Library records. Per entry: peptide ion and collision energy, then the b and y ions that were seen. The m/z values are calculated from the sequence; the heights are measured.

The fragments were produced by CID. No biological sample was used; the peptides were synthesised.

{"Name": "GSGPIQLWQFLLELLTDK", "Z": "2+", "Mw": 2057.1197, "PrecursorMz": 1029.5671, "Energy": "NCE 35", "peak_mz": [299.14,363.19,412.22,476.27,540.28,546.32,589.36,610.35,653.36,703.39,718.40,831.48,839.44,880.50,929.03,944.57,957.54,967.50,1001.06,1091.63,1114.57,1219.69,1227.65,1340.74,1405.77,1469.78,1518.86,1582.86,1646.92,1695.95,1760.00,1796.99,1912.02], "i": [1,11,6,12,8,2,12,4,14,4,28,26,16,18,19,39,22,17,12,37,8,49,13,15,100,8,45,12,29,6,2,1,2], "assignment": ["b4","y3","b5","y4","b6","y9 2+","y5","y10 2+","b7","y11 2+","y6","y7","b8","y14 2+","y15 2+","y8","y16 2+","b9","y17 2+","y9","b10","y10","b11","b12","y11","b13","y12","b14","y13","b15","y14","b16","b17"]}

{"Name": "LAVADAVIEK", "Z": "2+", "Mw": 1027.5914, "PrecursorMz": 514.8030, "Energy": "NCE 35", "peak_mz": [147.11,185.13,276.16,280.18,284.20,355.23,373.21,389.24,422.74,458.26,470.26,488.31,541.30,559.34,640.37,674.37,745.41,753.45,844.48,882.49,915.51], "i": [1,27,3,1,16,9,1,7,38,2,6,6,3,9,5,38,72,4,100,4,9], "assignment": ["y1","b2","y2","y5 2+","b3","b4","y7 2+","y3","y8 2+","y9 2+","b5","y4","b6","y5","b7","y6","y7","b8","y8","b9","y9"]}

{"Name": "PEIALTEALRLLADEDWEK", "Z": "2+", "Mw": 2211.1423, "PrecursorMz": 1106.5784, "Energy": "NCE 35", "peak_mz": [340.19,411.22,462.23,524.31,547.81,577.26,604.36,625.36,637.82,660.90,694.36,696.42,706.30,729.88,753.93,754.40,794.40,818.45,821.33,825.44,875.96,892.37,901.47,936.99,938.52,969.00,1005.45,1058.05,1094.62,1118.54,1207.70,1274.64,1320.79,1387.72,1391.83,1458.76,1506.85,1587.80,1635.90,1688.85,1750.92,1801.93,1872.97,1937.00,1986.05], "i": [4,7,27,3,3,13,2,3,1,1,1,1,49,2,3,5,1,2,22,5,5,44,6,11,5,4,15,7,18,8,20,12,67,9,42,18,100,7,20,12,55,5,2,10,1], "assignment": ["b3","b4","y3","b5","b10 2+","y4","b11 2+","b6","y10 2+","b12 2+","y11 2+","b13 2+","y5","y12 2+","b14 2+","b7","y13 2+","b15 2+","y6","b8","b16 2+","y7","y15 2+","y16 2+","b9","b17 2+","y8","y18 2+","b10","y9","b11","y10","b12","y11","b13","y12","b14","y13","b15","y14","b16","y15","y16","b17","y17"]}

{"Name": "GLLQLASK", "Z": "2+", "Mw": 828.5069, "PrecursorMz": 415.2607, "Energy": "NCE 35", "peak_mz": [147.11,171.11,234.14,273.67,284.20,305.18,330.21,386.75,412.26,418.27,525.34,546.32,596.38,659.41,683.41], "i": [4,28,32,1,21,14,63,1,1,1,10,46,36,100,9], "assignment": ["y1","b2","y2","y5 2+","b3","y3","y6 2+","y7 2+","b4","y4","b5","y5","b6","y6","b7"]}

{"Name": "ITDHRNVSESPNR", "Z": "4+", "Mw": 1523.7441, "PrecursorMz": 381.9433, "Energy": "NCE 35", "peak_mz": [175.12,193.61,215.14,234.12,237.13,289.16,301.65,308.49,312.17,330.17,345.16,351.51,353.52,369.19,386.21,394.70,399.20,412.87,418.72,437.54,450.88,451.72,462.24,467.22,471.23,473.25,526.76,529.77,570.28,602.29,618.80,623.33,689.32,706.34,836.44], "i": [10,70,2,1,20,22,1,12,7,11,1,50,3,14,60,1,9,1,11,2,1,1,16,1,7,15,99,1,100,3,1,1,1,1,1], "assignment": ["y1","y3 2+","b2","b4 2+","y4 2+","y2","y5 2+","b8 3+","b5 2+","b3","y6 2+","b9 3+","y9 3+","b6 2+","y3","y7 2+","y10 3+","b11 3+","b7 2+","y11 3+","b12 3+","y8 2+","b8 2+","b4","y12 3+","y4","b9 2+","y9 2+","b10 2+","y5","b11 2+","b5","y6","y12 2+","b7"]}

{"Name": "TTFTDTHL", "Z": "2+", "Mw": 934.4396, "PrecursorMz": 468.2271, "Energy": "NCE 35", "peak_mz": [203.10,269.16,350.17,367.18,370.21,402.68,417.70,451.22,485.24,566.25,586.28,667.29,733.35,804.35,834.40], "i": [25,1,2,14,7,2,2,3,6,4,21,1,100,1,1], "assignment": ["b2","y2","b3","y6 2+","y3","b7 2+","y7 2+","b4","y4","b5","y5","b6","y6","b7","y7"]}

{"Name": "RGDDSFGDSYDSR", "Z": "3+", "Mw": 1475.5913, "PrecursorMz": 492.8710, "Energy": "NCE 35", "peak_mz": [175.12,189.09,214.13,262.15,266.11,270.62,314.14,329.16,339.65,368.16,371.65,377.18,400.16,425.67,444.18,469.19,473.70,517.21,531.22,540.24,550.72,574.73,608.23,627.27,632.24,651.75,678.28,735.31,742.30,799.32,850.33,937.36,946.39,1033.42], "i": [7,2,2,19,3,8,14,7,33,27,18,83,44,59,15,100,26,8,42,53,34,4,18,38,4,7,61,19,23,24,14,7,1,1], "assignment": ["y1","y3 2+","b2","y2","b5 2+","y4 2+","y5 2+","b3","b6 2+","b7 2+","y6 2+","y3","y7 2+","b8 2+","b4","b9 2+","y8 2+","y9 2+","b5","y4","b10 2+","y10 2+","b11 2+","y5","y11 2+","b12 2+","b6","b7","y6","y7","b8","b9","y8","y9"]}

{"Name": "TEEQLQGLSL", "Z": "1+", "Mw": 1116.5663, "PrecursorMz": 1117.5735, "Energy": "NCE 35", "peak_mz": [332.22,360.14,389.24,488.20,517.30,601.28,630.38,729.34,758.44,786.36,887.48,899.45,986.48,1016.53], "i": [1,1,1,3,8,8,6,17,3,9,5,100,57,1], "assignment": ["y3","b3","y4","b4","y5","b5","y6","b6","y7","b7","y8","b8","b9","y9"]}

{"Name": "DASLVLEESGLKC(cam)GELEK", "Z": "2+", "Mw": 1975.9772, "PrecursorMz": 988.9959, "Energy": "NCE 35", "peak_mz": [387.19,389.24,486.26,517.27,518.28,560.79,575.30,599.34,701.85,728.38,730.36,735.33,746.37,794.88,795.91,851.42,852.45,857.43,863.43,895.96,915.94,931.48,944.46,976.51,1001.48,1033.53,1114.56,1120.57,1242.66,1249.61,1378.65,1402.69,1459.71,1491.74,1588.75,1590.80,1701.84,1830.88], "i": [18,18,29,2,7,2,19,6,4,11,9,78,52,4,15,6,13,25,81,45,3,58,43,21,6,67,35,98,5,84,66,22,7,100,28,22,18,10], "assignment": ["b4","y3","b5","y9 2+","y4","y10 2+","y5","b6","b13 2+","b7","b14 2+","y6","y13 2+","b15 2+","y14 2+","b16 2+","y15 2+","b8","y7","y16 2+","b17 2+","y17 2+","b9","y8","b10","y9","b11","y10","b12","y11","y12","b13","b14","y13","b15","y14","b16","b17"]}

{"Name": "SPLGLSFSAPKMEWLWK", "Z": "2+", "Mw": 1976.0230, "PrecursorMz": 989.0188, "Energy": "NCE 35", "peak_mz": [298.18,333.19,355.20,446.28,468.28,543.30,555.31,559.30,632.36,638.33,673.34,702.38,711.87,755.38,761.40,766.38,789.41,811.92,822.93,840.43,860.45,892.44,915.97,945.50,957.50,1020.53,1085.60,1117.59,1188.62,1216.64,1275.66,1345.68,1422.72,1509.76,1531.76,1622.84,1644.85,1679.86,1792.95,1830.92], "i": [4,15,5,8,16,2,7,2,25,2,4,8,4,19,9,3,6,7,4,20,17,10,5,8,8,3,3,100,39,5,56,21,32,45,7,4,22,9,2,5], "assignment": ["b3","y2","b4","y3","b5","b11 2+","b6","y8 2+","y4","y10 2+","b13 2+","b7","y11 2+","y12 2+","y5","b14 2+","b8","y13 2+","b15 2+","y14 2+","b9","y6","b16 2+","y16 2+","b10","y7","b11","y8","y9","b12","y10","b13","y11","y12","b14","y13","b15","y14","y15","b16"]}